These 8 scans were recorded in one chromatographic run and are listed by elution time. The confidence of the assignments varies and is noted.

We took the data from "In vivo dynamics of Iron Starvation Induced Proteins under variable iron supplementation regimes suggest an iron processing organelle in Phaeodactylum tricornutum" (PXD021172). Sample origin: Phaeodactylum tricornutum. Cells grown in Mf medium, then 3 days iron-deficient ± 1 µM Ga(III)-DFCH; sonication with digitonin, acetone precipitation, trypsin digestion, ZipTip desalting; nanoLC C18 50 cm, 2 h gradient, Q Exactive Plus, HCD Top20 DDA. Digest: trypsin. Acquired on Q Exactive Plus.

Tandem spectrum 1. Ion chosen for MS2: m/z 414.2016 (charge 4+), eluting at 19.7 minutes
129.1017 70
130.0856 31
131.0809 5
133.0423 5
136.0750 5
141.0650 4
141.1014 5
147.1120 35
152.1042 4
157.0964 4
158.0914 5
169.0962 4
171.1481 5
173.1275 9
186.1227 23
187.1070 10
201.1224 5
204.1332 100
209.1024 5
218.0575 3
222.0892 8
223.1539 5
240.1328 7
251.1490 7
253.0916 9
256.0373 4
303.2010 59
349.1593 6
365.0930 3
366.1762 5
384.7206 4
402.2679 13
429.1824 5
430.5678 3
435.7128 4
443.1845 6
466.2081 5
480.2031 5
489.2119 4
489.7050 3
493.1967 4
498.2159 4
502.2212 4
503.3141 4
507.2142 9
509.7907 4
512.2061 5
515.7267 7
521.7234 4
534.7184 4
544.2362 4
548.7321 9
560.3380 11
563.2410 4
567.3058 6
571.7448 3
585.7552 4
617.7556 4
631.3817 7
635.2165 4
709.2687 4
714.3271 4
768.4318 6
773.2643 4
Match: [Carbamidomethyl]-M[Oxidation]C[Carbamidomethyl]GVDHIHAGTVVGK
Reliability: 70%
Also possible: none
Labelled peaks:
129.1017 70 y1-H2O
130.0856 31 y1-NH3
131.0809 5 ?
133.0423 5 imm C(cam)
136.0750 5 ?
141.0650 4 ?
141.1014 5 ?
147.1120 35 y1
152.1042 4 y3++
157.0964 4 internal-GV
158.0914 5 ?
169.0962 4 ?
171.1481 5 ?
173.1275 9 internal-TV-CO
186.1227 23 y2-H2O
187.1070 10 y2-NH3
201.1224 5 internal-TV
204.1332 100 y2
209.1024 5 internal-HA
218.0575 3 internal-C[Carbamidomethyl]G
222.0892 8 ?
223.1539 5 internal-HI-CO
240.1328 7 ?
251.1490 7 internal-HI
253.0916 9 internal-DH
256.0373 4 ?
303.2010 59 y3
349.1593 6 ?
365.0930 3 b2
366.1762 5 internal-DHI
384.7206 4 y8++
402.2679 13 y4
429.1824 5 ?
430.5678 3 y13+++
435.7128 4 ?
443.1845 6 ?
466.2081 5 ?
480.2031 5 ?
489.2119 4 ?
489.7050 3 ?
493.1967 4 ?
498.2159 4 ?
502.2212 4 ?
503.3141 4 y5
507.2142 9 ?
509.7907 4 y10++
512.2061 5 b8++
515.7267 7 ?
521.7234 4 ?
534.7184 4 ?
544.2362 4 ?
548.7321 9 ?
560.3380 11 y6
563.2410 4 ?
567.3058 6 y11++
571.7448 3 ?
585.7552 4 ?
617.7556 4 b11-H2O++
631.3817 7 ?
635.2165 4 ?
709.2687 4 b6-CH4SO
714.3271 4 ?
768.4318 6 y8
773.2643 4 b6

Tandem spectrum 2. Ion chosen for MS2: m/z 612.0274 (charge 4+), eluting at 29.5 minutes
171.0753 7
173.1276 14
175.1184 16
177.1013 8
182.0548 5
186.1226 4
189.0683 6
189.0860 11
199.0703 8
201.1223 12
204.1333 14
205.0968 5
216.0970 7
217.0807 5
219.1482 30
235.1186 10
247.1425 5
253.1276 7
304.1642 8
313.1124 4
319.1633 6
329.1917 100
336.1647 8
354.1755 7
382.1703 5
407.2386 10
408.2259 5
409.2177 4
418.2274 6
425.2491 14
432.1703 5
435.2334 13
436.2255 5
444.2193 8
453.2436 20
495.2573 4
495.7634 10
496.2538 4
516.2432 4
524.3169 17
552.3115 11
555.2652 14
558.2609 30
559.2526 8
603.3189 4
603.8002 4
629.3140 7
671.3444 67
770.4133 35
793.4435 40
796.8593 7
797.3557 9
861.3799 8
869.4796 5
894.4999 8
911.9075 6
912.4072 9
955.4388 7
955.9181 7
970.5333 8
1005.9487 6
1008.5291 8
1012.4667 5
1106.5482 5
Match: VFGMTSTEGYDH[Carbamidomethyl]TESKAEVDGK
Reliability: 15%
Also possible: VFGMTSTEGYDHTESKAE[Carbamidomethyl]VDGK, probability 10%; VFGMTSTEGYDHTE[Carbamidomethyl]SKAEVDGK, probability 5%
Labelled peaks for the first candidate:
171.0753 7 ?
173.1276 14 ?
175.1184 16 ?
177.1013 8 ?
182.0548 5 ?
186.1226 4 y2-H2O
189.0683 6 ?
189.0860 11 ?
199.0703 8 ?
201.1223 12 ?
204.1333 14 y2
205.0968 5 ?
216.0970 7 ?
217.0807 5 ?
219.1482 30 a2
235.1186 10 ?
247.1425 5 b2
253.1276 7 ?
304.1642 8 b3
313.1124 4 ?
319.1633 6 y3
329.1917 100 ?
336.1647 8 ?
354.1755 7 ?
382.1703 5 ?
407.2386 10 ?
408.2259 5 ?
409.2177 4 ?
418.2274 6 y4
425.2491 14 ?
432.1703 5 ?
435.2334 13 ?
436.2255 5 ?
444.2193 8 ?
453.2436 20 ?
495.2573 4 ?
495.7634 10 ?
496.2538 4 ?
516.2432 4 ?
524.3169 17 ?
552.3115 11 ?
555.2652 14 ?
558.2609 30 ?
559.2526 8 ?
603.3189 4 ?
603.8002 4 ?
629.3140 7 ?
671.3444 67 ?
770.4133 35 ?
793.4435 40 ?
796.8593 7 y14++
797.3557 9 y14++ isotope
861.3799 8 y15++
869.4796 5 ?
894.4999 8 ?
911.9075 6 y16++
912.4072 9 y16++ isotope
955.4388 7 ?
955.9181 7 ?
970.5333 8 ?
1005.9487 6 y18++
1008.5291 8 ?
1012.4667 5 ?
1106.5482 5 ?

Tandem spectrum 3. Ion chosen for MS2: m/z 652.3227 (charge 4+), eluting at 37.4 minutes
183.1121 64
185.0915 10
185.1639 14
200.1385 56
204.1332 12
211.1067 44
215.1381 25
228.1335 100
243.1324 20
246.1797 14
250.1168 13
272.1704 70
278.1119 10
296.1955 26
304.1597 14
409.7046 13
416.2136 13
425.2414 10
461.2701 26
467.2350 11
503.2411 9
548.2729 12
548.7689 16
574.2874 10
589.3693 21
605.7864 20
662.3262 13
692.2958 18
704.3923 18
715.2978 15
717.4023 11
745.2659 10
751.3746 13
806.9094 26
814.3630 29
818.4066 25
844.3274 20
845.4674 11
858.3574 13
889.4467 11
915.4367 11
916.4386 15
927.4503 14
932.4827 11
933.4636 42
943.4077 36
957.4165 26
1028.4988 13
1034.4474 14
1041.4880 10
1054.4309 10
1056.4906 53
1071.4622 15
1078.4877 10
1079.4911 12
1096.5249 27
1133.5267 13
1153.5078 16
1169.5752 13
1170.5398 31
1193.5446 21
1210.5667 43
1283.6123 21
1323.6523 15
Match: LNLEDNDRDVVINYNN[Deamidated]DKTNVK
Reliability: 80%
Also possible: LNLEDNDRDVVINYN[Deamidated]NDKTNVK, probability 20%
Labelled peaks for the first candidate:
183.1121 64 ?
185.0915 10 ?
185.1639 14 ?
200.1385 56 a2
204.1332 12 ?
211.1067 44 b2-NH3
215.1381 25 internal-LE-CO
228.1335 100 b2
243.1324 20 internal-LE
246.1797 14 y2
250.1168 13 internal-NY-CO
272.1704 70 ?
278.1119 10 internal-NY
296.1955 26 ?
304.1597 14 ?
409.7046 13 ?
416.2136 13 ?
425.2414 10 ?
461.2701 26 y4
467.2350 11 y8++
503.2411 9 ?
548.2729 12 ?
548.7689 16 y9++
574.2874 10 ?
589.3693 21 y5
605.7864 20 y10++
662.3262 13 y11++
692.2958 18 ?
704.3923 18 y6
715.2978 15 ?
717.4023 11 ?
745.2659 10 ?
751.3746 13 ?
806.9094 26 ?
814.3630 29 b7
818.4066 25 ?
844.3274 20 ?
845.4674 11 ?
858.3574 13 ?
889.4467 11 ?
915.4367 11 ?
916.4386 15 y8-NH3
927.4503 14 ?
932.4827 11 ?
933.4636 42 y8
943.4077 36 ?
957.4165 26 ?
1028.4988 13 ?
1034.4474 14 ?
1041.4880 10 ?
1054.4309 10 ?
1056.4906 53 ?
1071.4622 15 ?
1078.4877 10 ?
1079.4911 12 y9-NH3
1096.5249 27 y9
1133.5267 13 y19++
1153.5078 16 ?
1169.5752 13 ?
1170.5398 31 ?
1193.5446 21 y10-NH3
1210.5667 43 y10
1283.6123 21 b11
1323.6523 15 y11

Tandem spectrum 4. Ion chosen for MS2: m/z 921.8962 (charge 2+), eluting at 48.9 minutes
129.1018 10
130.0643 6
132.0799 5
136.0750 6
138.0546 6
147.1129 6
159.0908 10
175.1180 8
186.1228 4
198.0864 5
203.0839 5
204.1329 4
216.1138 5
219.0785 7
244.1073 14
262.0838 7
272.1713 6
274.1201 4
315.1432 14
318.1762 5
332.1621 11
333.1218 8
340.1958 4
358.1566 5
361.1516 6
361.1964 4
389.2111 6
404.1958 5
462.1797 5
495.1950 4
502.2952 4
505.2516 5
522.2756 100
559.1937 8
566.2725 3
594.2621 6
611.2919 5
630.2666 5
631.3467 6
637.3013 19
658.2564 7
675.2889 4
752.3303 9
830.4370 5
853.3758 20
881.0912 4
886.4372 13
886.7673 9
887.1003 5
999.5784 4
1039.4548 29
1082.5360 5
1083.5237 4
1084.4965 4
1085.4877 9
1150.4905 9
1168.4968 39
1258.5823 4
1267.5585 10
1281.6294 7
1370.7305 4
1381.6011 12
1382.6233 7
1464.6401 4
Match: GWAM[Oxidation]NVEWTDDPH[Oxidation]PR
Reliability: 60%
Also possible: GWAM[Oxidation]NVEWTDDP[Oxidation]HPR, probability 15%
Labelled peaks for the first candidate:
129.1018 10 ?
130.0643 6 ?
132.0799 5 ?
136.0750 6 ?
138.0546 6 ?
147.1129 6 ?
159.0908 10 imm W
175.1180 8 y1
186.1228 4 ?
198.0864 5 ?
203.0839 5 ?
204.1329 4 ?
216.1138 5 a2
219.0785 7 internal-AM[Oxidation]
244.1073 14 b2
262.0838 7 internal-M[Oxidation]N
272.1713 6 y2
274.1201 4 ?
315.1432 14 b3
318.1762 5 ?
332.1621 11 ?
333.1218 8 internal-AM[Oxidation]N
340.1958 4 ?
358.1566 5 ?
361.1516 6 internal-M[Oxidation]NV
361.1964 4 ?
389.2111 6 ?
404.1958 5 ?
462.1797 5 b4
495.1950 4 ?
502.2952 4 ?
505.2516 5 y4-NH3
522.2756 100 y4
559.1937 8 b5-NH3
566.2725 3 ?
594.2621 6 ?
611.2919 5 b6-CH4SO
630.2666 5 ?
631.3467 6 ?
637.3013 19 y5
658.2564 7 b6-NH3
675.2889 4 b6
752.3303 9 y6
830.4370 5 ?
853.3758 20 y7
881.0912 4 ?
886.4372 13 ?
886.7673 9 ?
887.1003 5 ?
999.5784 4 ?
1039.4548 29 y8
1082.5360 5 ?
1083.5237 4 ?
1084.4965 4 ?
1085.4877 9 ?
1150.4905 9 y9-H2O
1168.4968 39 y9
1258.5823 4 ?
1267.5585 10 y10
1281.6294 7 ?
1370.7305 4 ?
1381.6011 12 y11
1382.6233 7 ?
1464.6401 4 y12-CH4SO

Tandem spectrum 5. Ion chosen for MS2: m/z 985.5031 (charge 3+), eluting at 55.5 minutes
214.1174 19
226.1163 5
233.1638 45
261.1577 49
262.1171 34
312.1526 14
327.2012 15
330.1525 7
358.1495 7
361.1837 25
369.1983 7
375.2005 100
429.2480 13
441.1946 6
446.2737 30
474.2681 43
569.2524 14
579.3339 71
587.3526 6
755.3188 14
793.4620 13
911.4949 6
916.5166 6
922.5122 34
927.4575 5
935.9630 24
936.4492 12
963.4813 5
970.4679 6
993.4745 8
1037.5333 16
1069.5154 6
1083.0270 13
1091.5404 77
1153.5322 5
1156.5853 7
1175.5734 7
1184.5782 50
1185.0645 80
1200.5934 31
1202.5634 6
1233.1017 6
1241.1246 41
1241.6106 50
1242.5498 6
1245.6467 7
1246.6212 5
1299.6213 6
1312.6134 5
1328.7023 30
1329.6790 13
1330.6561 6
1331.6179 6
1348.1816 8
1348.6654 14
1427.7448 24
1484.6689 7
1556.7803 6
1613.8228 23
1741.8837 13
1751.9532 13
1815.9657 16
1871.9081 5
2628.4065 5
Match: IFNVIGEPVDEQGEVKYDETLPIH[Carbamidomethyl]R
Reliability: 75%
Also possible: none
Labelled peaks:
214.1174 19 internal-NV
226.1163 5 ?
233.1638 45 a2
261.1577 49 b2
262.1171 34 internal-FN
312.1526 14 internal-PVD
327.2012 15 internal-NVI
330.1525 7 ?
358.1495 7 ?
361.1837 25 internal-FNV
369.1983 7 y2
375.2005 100 b3
429.2480 13 ?
441.1946 6 internal-EPVD
446.2737 30 a4
474.2681 43 b4
569.2524 14 internal-PVDEQ
579.3339 71 y4
587.3526 6 b5
755.3188 14 ?
793.4620 13 y6
911.4949 6 ?
916.5166 6 ?
922.5122 34 y7
927.4575 5 y15-NH3++
935.9630 24 y15++
936.4492 12 ?
963.4813 5 ?
970.4679 6 ?
993.4745 8 y16++
1037.5333 16 y8
1069.5154 6 ?
1083.0270 13 y18-NH3++
1091.5404 77 y18++
1153.5322 5 ?
1156.5853 7 ?
1175.5734 7 y20-H2O++
1184.5782 50 y20++
1185.0645 80 ?
1200.5934 31 y9
1202.5634 6 ?
1233.1017 6 ?
1241.1246 41 y21++
1241.6106 50 ?
1242.5498 6 ?
1245.6467 7 ?
1246.6212 5 ?
1299.6213 6 ?
1312.6134 5 ?
1328.7023 30 y10
1329.6790 13 ?
1330.6561 6 ?
1331.6179 6 ?
1348.1816 8 ?
1348.6654 14 ?
1427.7448 24 y11
1484.6689 7 ?
1556.7803 6 y12
1613.8228 23 y13
1741.8837 13 y14
1751.9532 13 ?
1815.9657 16 ?
1871.9081 5 ?
2628.4065 5 ?

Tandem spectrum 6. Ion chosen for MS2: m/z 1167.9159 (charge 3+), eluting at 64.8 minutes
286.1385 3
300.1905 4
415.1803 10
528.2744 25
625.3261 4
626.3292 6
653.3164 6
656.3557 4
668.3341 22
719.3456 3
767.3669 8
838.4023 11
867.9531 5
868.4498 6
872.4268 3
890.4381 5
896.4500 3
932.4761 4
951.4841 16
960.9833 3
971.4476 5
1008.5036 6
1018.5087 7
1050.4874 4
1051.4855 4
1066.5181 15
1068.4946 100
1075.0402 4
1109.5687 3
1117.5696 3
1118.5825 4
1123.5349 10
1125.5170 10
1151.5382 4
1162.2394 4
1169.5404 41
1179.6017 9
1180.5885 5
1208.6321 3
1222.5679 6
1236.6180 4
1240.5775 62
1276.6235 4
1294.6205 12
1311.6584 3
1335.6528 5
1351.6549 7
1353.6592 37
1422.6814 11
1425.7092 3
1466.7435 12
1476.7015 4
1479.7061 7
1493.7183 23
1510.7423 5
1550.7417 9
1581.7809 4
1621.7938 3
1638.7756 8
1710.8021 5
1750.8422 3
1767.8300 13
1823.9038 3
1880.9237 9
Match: TVVTDHNAIDLDQAKIE[Carbamidomethyl]DLLATPSTDTFSSAR
Reliability: 40%
Also possible: TVVTDHNAIDLDQAKIED[Carbamidomethyl]LLATPSTDTFSSAR, probability 35%
Labelled peaks for the first candidate:
286.1385 3 internal-TPS
300.1905 4 b3
415.1803 10 internal-IE[Carbamidomethyl]D
528.2744 25 ?
625.3261 4 a6
626.3292 6 ?
653.3164 6 b6
656.3557 4 ?
668.3341 22 y6
719.3456 3 ?
767.3669 8 b7
838.4023 11 b8
867.9531 5 b16++
868.4498 6 b16++ isotope
872.4268 3 ?
890.4381 5 ?
896.4500 3 ?
932.4761 4 ?
951.4841 16 b9
960.9833 3 b17++
971.4476 5 y9
1008.5036 6 ?
1018.5087 7 ?
1050.4874 4 y10-H2O
1051.4855 4 y10-H2O isotope
1066.5181 15 b10
1068.4946 100 y10
1075.0402 4 b19++
1109.5687 3 ?
1117.5696 3 ?
1118.5825 4 ?
1123.5349 10 ?
1125.5170 10 ?
1151.5382 4 y11-H2O
1162.2394 4 prec-NH3+++
1169.5404 41 y11
1179.6017 9 b11
1180.5885 5 ?
1208.6321 3 ?
1222.5679 6 y12-H2O
1236.6180 4 ?
1240.5775 62 y12
1276.6235 4 b12-H2O
1294.6205 12 b12
1311.6584 3 ?
1335.6528 5 y13-H2O
1351.6549 7 ?
1353.6592 37 y13
1422.6814 11 b13
1425.7092 3 ?
1466.7435 12 y14
1476.7015 4 b14-NH3
1479.7061 7 ?
1493.7183 23 b14
1510.7423 5 ?
1550.7417 9 ?
1581.7809 4 y15
1621.7938 3 ?
1638.7756 8 ?
1710.8021 5 ?
1750.8422 3 ?
1767.8300 13 y16
1823.9038 3 ?
1880.9237 9 y17

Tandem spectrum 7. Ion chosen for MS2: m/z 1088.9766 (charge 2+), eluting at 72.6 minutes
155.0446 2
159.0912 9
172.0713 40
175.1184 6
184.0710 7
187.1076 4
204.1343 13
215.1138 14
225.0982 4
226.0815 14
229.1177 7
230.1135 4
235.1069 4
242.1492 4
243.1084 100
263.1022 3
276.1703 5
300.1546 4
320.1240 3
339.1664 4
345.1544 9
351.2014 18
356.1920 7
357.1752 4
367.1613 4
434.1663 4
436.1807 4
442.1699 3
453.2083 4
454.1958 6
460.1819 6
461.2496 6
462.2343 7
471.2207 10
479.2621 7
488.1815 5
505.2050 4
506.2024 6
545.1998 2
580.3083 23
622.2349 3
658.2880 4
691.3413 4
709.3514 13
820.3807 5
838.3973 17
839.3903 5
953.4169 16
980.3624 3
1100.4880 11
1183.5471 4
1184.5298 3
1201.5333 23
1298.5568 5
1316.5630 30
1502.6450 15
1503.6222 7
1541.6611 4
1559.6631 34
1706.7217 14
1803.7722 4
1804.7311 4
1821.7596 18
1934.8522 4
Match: no reliable match

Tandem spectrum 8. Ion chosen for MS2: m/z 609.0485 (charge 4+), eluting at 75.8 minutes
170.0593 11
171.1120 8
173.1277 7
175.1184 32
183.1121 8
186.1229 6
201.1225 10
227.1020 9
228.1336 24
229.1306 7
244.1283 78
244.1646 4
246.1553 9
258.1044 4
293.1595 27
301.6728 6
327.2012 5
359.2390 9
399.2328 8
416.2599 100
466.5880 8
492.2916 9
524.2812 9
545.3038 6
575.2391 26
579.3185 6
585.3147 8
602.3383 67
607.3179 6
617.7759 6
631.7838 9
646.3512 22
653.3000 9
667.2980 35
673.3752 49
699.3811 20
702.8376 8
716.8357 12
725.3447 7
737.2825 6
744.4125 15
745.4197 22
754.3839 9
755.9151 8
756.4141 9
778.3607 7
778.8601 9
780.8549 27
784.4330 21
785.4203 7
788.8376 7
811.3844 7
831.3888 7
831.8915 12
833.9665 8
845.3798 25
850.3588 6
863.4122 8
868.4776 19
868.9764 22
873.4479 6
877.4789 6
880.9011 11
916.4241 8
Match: INVEQDLPSDLAVQEAAWGLAR and a calcium ion in place of two protons (+37.947 Da), position not fixed by the fragments
Reliability: 90%
Also possible: none
Labelled peaks:
170.0593 11 ?
171.1120 8 ?
173.1277 7 ?
175.1184 32 y1
183.1121 8 ?
186.1229 6 ?
201.1225 10 ?
227.1020 9 ?
228.1336 24 b2
229.1306 7 y2-NH3
244.1283 78 ?
244.1646 4 ?
246.1553 9 y2
258.1044 4 ?
293.1595 27 y5-NH3++
301.6728 6 y5++
327.2012 5 b3
359.2390 9 y3
399.2328 8 y4-NH3
416.2599 100 y4
466.5880 8 ?
492.2916 9 ?
524.2812 9 ?
545.3038 6 ?
575.2391 26 ?
579.3185 6 ?
585.3147 8 y5-NH3
602.3383 67 y5
607.3179 6 ?
617.7759 6 ?
631.7838 9 ?
646.3512 22 ?
653.3000 9 ?
667.2980 35 ?
673.3752 49 y6
699.3811 20 ?
702.8376 8 ?
716.8357 12 ?
725.3447 7 ?
737.2825 6 ?
744.4125 15 y7
745.4197 22 ?
754.3839 9 ?
755.9151 8 ?
756.4141 9 ?
778.3607 7 ?
778.8601 9 ?
780.8549 27 ?
784.4330 21 ?
785.4203 7 ?
788.8376 7 ?
811.3844 7 ?
831.3888 7 ?
831.8915 12 ?
833.9665 8 ?
845.3798 25 ?
850.3588 6 b7
863.4122 8 ?
868.4776 19 ?
868.9764 22 ?
873.4479 6 y8
877.4789 6 ?
880.9011 11 ?
916.4241 8 y17-H2O++